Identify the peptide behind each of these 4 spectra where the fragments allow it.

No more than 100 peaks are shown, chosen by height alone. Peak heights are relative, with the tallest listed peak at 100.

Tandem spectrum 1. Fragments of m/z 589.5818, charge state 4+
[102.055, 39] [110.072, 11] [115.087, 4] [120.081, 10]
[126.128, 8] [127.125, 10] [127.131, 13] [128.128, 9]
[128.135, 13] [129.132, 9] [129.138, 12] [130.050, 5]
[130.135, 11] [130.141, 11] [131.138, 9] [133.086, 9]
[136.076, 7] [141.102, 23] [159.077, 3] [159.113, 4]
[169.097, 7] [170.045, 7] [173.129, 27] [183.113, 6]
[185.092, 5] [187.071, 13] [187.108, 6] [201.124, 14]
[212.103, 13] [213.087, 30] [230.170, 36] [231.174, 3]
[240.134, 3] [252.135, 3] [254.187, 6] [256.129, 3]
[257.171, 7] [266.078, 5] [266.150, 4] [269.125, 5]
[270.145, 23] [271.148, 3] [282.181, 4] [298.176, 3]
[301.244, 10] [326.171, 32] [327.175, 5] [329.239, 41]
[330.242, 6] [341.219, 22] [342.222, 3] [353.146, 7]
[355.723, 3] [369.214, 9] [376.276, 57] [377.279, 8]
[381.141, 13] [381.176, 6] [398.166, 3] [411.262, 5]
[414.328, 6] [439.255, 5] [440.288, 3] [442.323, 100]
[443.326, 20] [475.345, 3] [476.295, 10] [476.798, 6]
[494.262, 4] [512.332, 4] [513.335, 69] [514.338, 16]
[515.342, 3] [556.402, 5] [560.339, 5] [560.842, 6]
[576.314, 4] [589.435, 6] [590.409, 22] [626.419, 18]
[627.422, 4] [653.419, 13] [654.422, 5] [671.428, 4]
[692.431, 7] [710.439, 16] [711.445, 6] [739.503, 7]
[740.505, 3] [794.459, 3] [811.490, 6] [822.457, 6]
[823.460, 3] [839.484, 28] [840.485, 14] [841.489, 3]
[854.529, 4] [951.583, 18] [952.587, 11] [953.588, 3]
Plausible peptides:
#1 (tmt)-VLPNGEVSLS(ph)VPDLIHK(tmt) - 0.65
#2 (tmt)-VLPNGEVS(ph)LSVPDLIHK(tmt) - 0.35
Same sequence; the site is what is uncertain.
Protein: Uncharacterized protein C1orf226 (C1orf226, A1L170)
Fragment ions (first sequence):
ion	m/z
y1	376.276
y2	513.335
y2 2+	257.171
y3	626.419
y4	739.503
y5	854.529
y6	951.583
y6 2+	476.295
b1	329.239
b2	442.323
b4	653.419
b5	710.439
b6	839.484
y8-H3PO4 2+	560.339
b5-H2O	692.431
b6-NH3	822.457
a1	301.244
a2	414.328
a6	811.490
GE-CO internal	159.077
VS-CO internal	159.113
VS-H2O internal	169.097
SL-CO internal	173.129
SL-H2O internal	183.113
PD-CO internal	185.092
GE internal	187.071
VS internal	187.108
SL internal	201.124
PN internal	212.103
PD internal	213.087
PNG internal	269.125
PDL internal	326.171
PNGE internal	398.166
PDLI internal	439.255
PDLIH internal	576.314
E immonium	102.055
H immonium	110.072
whole tag	230.170
tag reporter	126.128
tag reporter	127.125
tag reporter	127.131
tag reporter	128.128
tag reporter	128.135
tag reporter	129.132
tag reporter	129.138
tag reporter	130.135
tag reporter	130.141
tag reporter	131.138
whole tag M+1	231.174
PDL internal M+1	327.175
b1 M+1	330.242
y1 M+1	377.279
b2 M+1	443.326
y6 2+ M+1	476.798
y2 M+1	514.338
y2 M+2	515.342
y8-H3PO4 2+ M+1	560.842
y3 M+1	627.422
b4 M+1	654.422
b5 M+1	711.445
y4 M+1	740.505
b6-NH3 M+1	823.460
b6 M+1	840.485
b6 M+2	841.489
y6 M+1	952.587
y6 M+2	953.588

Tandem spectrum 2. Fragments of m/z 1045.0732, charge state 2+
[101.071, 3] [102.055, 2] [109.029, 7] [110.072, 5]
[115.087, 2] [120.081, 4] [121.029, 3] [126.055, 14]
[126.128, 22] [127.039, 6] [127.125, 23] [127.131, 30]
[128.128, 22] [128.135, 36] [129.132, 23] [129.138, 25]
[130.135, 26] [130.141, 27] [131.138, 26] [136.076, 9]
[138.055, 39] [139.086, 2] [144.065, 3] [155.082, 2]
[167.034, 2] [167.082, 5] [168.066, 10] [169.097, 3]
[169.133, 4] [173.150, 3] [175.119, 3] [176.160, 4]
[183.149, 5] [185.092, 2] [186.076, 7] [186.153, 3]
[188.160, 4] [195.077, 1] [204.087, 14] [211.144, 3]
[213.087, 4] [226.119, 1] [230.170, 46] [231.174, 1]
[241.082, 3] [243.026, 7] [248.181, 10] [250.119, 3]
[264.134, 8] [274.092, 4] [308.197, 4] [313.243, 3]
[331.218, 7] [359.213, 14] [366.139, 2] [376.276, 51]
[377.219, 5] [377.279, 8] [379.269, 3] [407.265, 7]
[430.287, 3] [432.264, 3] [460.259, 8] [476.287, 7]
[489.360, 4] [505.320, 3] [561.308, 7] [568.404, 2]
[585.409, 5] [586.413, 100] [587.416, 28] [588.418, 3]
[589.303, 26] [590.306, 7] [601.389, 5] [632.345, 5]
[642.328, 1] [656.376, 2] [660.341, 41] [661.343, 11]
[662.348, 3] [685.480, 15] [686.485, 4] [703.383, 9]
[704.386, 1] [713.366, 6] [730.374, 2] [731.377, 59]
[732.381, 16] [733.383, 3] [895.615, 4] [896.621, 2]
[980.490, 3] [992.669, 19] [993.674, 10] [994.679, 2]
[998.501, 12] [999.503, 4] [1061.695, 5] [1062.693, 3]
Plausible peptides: none found

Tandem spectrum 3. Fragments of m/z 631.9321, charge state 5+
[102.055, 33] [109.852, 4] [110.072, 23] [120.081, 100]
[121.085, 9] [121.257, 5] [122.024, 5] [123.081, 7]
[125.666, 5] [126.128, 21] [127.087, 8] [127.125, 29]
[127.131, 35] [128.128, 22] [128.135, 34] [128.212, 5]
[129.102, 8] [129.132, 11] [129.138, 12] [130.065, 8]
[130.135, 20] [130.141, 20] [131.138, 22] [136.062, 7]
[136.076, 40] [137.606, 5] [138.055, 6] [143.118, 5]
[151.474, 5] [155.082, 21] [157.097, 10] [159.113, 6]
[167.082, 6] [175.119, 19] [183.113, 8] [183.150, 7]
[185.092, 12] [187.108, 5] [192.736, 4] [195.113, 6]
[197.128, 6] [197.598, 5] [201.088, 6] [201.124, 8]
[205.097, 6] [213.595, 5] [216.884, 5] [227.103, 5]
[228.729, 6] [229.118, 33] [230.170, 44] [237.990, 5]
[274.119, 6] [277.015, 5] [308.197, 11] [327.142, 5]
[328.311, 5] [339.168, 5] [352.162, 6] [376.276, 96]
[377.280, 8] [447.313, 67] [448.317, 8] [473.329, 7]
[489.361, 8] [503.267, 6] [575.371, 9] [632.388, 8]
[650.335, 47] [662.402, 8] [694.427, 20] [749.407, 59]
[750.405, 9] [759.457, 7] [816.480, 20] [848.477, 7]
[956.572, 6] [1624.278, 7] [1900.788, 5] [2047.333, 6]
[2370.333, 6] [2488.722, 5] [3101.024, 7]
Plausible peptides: no confident match

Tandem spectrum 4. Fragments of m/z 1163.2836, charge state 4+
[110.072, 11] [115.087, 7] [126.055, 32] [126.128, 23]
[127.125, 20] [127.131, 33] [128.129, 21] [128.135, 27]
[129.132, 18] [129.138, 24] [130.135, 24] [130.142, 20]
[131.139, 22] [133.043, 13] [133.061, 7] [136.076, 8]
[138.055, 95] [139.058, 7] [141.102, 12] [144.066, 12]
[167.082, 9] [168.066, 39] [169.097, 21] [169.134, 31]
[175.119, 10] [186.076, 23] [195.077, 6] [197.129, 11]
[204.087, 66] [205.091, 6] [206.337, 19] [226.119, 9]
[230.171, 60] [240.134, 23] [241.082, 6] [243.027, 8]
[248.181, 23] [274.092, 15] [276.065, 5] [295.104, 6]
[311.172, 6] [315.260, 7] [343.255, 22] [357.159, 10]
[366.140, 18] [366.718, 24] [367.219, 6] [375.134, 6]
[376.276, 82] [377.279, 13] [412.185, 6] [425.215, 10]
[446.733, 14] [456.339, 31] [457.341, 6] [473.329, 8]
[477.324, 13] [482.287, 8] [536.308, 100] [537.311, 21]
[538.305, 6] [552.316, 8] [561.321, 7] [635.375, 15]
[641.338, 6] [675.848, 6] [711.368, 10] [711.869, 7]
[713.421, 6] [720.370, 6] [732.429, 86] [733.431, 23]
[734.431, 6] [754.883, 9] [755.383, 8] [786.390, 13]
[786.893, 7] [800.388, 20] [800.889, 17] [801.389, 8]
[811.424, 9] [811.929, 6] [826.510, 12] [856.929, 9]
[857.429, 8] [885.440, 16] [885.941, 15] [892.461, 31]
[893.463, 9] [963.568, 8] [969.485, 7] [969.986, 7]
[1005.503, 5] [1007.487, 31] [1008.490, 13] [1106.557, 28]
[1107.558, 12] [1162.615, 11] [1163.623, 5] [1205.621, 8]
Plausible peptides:
#1 (tmt)-LLPC(cam)LHSAC(cam)SAC(cam)LGPAAPAAANS(ph)SGDGGAAGDGTVVDC(cam)PVC(cam)K(tmt) - 0.45
#2 (tmt)-LLPC(cam)LHSAC(cam)SAC(cam)LGPAAPAAANSS(ph)GDGGAAGDGTVVDC(cam)PVC(cam)K(tmt) - 0.40
#3 (tmt)-LLPC(cam)LHSAC(cam)SAC(cam)LGPAAPAAANSSGDGGAAGDGT(ph)VVDC(cam)PVC(cam)K(tmt) - 0.15
Same sequence; the site is what is uncertain.
Protein: Transcription intermediary factor 1-beta (TRIM28, Q13263)
Fragment ions (first sequence):
ion	m/z
y1	376.276
y2	536.308
y3	635.375
y4	732.429
y4 2+	366.718
y5	892.461
y5 2+	446.733
y6	1007.487
y7	1106.557
y8	1205.621
b1	343.255
b2	456.339
b4	713.421
b5	826.510
b6	963.568
b6 2+	482.287
b8 2+	561.321
b9 2+	641.338
b11 2+	720.370
b12 2+	800.388
b13 2+	856.929
b14 2+	885.440
b16 2+	969.485
b8-H2O 2+	552.316
b10-H2O 2+	675.848
b11-H2O 2+	711.368
a1	315.260
PA-CO internal	141.102
PA internal	169.097
PV-CO internal	169.134
PV internal	197.129
GPA internal	226.119
PAA internal	240.134
DC(cam) internal	276.065
AAPA internal	311.172
C(cam)PV internal	357.159
VDC(cam) internal	375.134
PAAAN internal	425.215
H immonium	110.072
C(cam) immonium	133.043
whole tag	230.171
tag reporter	126.128
tag reporter	127.125
tag reporter	127.131
tag reporter	128.129
tag reporter	128.135
tag reporter	129.132
tag reporter	129.138
tag reporter	130.135
tag reporter	130.142
tag reporter	131.139
y4 2+ M+1	367.219
y1 M+1	377.279
b2 M+1	457.341
y2 M+1	537.311
b11-H2O 2+ M+1	711.869
y4 M+1	733.431
y4 M+2	734.431
b12 2+ M+1	800.889
b12 2+ M+2	801.389
b13 2+ M+1	857.429
b14 2+ M+1	885.941
y5 M+1	893.463
b16 2+ M+1	969.986
y6 M+1	1008.490
y7 M+1	1107.558

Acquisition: Sample source (organism): Homo sapiens. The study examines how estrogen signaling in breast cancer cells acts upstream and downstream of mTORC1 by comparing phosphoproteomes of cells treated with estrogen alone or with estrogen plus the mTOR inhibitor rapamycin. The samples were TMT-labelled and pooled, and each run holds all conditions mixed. Cells digested with trypsin, TMT-labelled, phosphopeptide-enriched and fractionated; LC-MS/MS on a Q Exactive. The mass spectrometer used for acquisition was Q Exactive.